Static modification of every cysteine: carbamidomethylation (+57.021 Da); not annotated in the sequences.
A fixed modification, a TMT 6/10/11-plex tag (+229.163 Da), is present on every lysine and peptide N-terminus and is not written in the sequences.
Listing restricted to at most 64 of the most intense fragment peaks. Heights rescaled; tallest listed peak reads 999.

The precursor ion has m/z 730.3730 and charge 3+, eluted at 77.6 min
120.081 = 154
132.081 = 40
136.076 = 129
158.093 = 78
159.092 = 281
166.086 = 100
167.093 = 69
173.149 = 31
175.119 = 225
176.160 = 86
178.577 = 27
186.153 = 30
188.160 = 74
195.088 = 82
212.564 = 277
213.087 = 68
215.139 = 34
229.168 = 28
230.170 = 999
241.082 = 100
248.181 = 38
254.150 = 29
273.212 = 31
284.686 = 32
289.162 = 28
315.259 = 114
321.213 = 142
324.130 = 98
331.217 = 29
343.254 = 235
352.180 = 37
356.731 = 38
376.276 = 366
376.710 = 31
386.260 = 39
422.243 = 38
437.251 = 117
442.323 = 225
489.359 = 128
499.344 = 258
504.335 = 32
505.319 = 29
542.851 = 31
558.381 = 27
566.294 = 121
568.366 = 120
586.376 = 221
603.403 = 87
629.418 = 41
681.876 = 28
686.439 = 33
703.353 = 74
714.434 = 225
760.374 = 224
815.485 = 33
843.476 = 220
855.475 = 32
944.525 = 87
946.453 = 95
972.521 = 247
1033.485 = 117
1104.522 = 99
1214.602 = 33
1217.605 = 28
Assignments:
175.119,y1
437.251,y3
566.294,y4
703.353,y5
352.180,y5++
760.374,y6
946.453,y7
1033.485,y8
1104.522,y9
1217.605,y10
343.254,b1
442.323,b2
499.344,b3
586.376,b4
714.434,b5
843.476,b6
972.521,b7
158.093,y1-NH3
568.366,b4-H2O
315.259,a1
558.381,a4
686.439,a5
815.485,a6
944.525,a7
167.093,int. GH-CO
195.088,int. GH
324.130,int. GHE
136.076,imm. Y
159.092,imm. W
230.170,whole tag
Proposed peptides:
- LVGSQEELASWGHEYVR (0.90)
Modifications: only the fixed ones
Elemental formula: C95[13C]4H150N25[15N]O30
Calculated monoisotopic mass: 2188.1116 Da
Matched intensity: 68%
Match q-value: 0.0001
Source protein: 26S proteasome non-ATPase regulatory subunit 2 (Psmd2, Q8VDM4)
Position in protein: 144-160
Species: Mus musculus
Stretches of unproven order: Y15-V16

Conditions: This one is from Mus musculus. Sample conditions: material: liver. Digestion: trypsin. The measurements were made on Q Exactive HF.